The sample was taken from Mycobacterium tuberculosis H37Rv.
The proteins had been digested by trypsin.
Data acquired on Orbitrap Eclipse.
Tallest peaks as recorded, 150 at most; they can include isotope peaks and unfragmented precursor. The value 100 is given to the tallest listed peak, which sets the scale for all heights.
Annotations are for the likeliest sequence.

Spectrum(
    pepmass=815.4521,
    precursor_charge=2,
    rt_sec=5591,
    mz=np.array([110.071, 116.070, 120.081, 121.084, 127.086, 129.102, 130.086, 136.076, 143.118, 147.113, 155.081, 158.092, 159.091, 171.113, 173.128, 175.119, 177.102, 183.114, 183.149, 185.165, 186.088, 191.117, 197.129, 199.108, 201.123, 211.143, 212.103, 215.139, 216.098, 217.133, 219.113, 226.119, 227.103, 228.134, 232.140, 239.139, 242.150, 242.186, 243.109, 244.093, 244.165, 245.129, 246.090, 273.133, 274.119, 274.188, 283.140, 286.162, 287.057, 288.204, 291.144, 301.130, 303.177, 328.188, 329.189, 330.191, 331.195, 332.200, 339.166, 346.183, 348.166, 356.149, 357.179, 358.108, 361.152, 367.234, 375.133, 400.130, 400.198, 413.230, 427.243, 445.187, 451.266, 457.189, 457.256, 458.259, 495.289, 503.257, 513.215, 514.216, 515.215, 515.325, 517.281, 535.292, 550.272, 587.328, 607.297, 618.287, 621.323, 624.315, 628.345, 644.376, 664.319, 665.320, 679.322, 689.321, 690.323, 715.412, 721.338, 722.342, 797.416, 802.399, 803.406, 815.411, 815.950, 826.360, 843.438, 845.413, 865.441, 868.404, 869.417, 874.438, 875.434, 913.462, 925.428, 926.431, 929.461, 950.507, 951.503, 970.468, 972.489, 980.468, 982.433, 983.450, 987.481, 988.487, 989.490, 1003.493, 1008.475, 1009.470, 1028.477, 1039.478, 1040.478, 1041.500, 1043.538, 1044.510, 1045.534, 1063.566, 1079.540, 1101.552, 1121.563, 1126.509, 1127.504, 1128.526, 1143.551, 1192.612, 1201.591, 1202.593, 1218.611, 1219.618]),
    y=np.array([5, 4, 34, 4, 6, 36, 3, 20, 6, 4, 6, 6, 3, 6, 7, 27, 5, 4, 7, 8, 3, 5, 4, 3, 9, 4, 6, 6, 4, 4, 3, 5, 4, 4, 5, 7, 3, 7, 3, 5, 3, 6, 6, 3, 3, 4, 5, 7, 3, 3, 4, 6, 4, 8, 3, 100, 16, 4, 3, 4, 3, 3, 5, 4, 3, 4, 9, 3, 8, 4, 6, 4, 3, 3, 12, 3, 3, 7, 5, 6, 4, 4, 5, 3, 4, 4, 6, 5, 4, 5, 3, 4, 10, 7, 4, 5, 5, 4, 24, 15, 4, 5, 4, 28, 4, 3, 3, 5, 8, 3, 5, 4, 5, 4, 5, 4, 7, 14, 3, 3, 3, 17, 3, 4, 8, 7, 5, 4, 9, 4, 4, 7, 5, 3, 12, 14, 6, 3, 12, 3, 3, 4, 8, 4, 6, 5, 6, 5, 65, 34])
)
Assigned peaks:
imm Y 136.076
a2 143.118
y1-NH3 158.092
b2 171.113
y1 175.119
y2 232.140
y5 587.328
y7 845.413
y8 1008.475
y8 M+1 1009.470
y9 1121.563
y10-NH3 1201.591
y10-NH3 M+1 1202.593
y10 1218.611
y10 M+1 1219.618
Sequence: GLLKPIYEENQLGR
Confidence: 99%
Formula: C73H120N20O22
Calculated monoisotopic mass: 1628.8886 Da
Precursor mass error: +0.6 ppm
From protein: Translation initiation factor IF-2 (infB, P9WKK1)
Precursor neutral mass: 1628.890 Da
Order not shown by the fragments: G1-L2, L3-K4, N10-L12